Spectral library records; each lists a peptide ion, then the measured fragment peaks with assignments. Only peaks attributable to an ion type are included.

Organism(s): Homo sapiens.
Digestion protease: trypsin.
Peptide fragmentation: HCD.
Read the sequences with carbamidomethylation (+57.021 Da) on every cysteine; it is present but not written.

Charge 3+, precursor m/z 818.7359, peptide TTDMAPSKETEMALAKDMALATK
968.003 100 = y18^2
318.129 43 = b3
129.103 39 = y1-H2O
1003.517 27 = y19^2
1127.047 27 = y21^2 M+1
248.161 26 = y2
813.063 26 = p-NH3^3
175.108 25 = a2
203.103 23 = b2
948.514 21 = y9
520.207 20 = b5
749.384 20 = y7
130.086 19 = y1-NH3
1061.596 18 = y10
300.119 18 = b3-H2O
319.198 17 = y3
877.476 11 = y8
1126.547 10 = y21^2
634.359 10 = y6
1191.511 10 = b11
713.028 9 = y20^3
958.992 9 = y18-H2O^2
230.149 9 = y2-H2O
147.113 9 = y1
449.171 8 = b4
751.366 8 = y21^3
104.053 8 = imm(M)
531.306 8 = y10^2
247.075 7 = int(DM)
185.092 7 = b2-H2O
Posterior probability: 99%